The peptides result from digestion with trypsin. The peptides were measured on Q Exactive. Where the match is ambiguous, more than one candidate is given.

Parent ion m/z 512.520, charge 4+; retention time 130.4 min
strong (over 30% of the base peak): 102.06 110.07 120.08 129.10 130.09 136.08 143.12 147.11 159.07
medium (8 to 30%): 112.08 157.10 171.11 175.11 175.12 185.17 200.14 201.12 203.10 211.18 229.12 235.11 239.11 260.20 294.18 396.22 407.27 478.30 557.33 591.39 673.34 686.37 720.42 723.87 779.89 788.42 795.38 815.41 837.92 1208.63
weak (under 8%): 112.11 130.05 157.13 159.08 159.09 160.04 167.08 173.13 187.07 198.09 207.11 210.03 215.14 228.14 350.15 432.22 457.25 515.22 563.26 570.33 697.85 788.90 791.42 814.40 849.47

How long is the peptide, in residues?
17 residues long.

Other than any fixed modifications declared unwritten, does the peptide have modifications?
Modifications to report: none.

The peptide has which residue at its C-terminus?
The residue is lysine (K).

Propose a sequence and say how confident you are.
TTGIVETHFTFKDLYFK
Confidence: near certain
Other candidates: none in contention

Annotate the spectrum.
102.06 imm. E
110.07 imm. H
120.08 imm. F
129.10 y1-H2O+
130.09 y1-NH3+
136.08 imm. Y
147.11 y1+
175.11 a2+
203.10 b2+
294.18 y2+
457.25 y3+
515.22 internal ETHF
570.33 y4+
673.34 y10++
723.87 y11++
779.89 y12-NH3++
837.92 y13++
1208.63 y9+

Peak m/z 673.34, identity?
The peak at m/z 673.34 comes from y10++, that is, the last 10 residues (HFTFKDLYFK), charge 2+.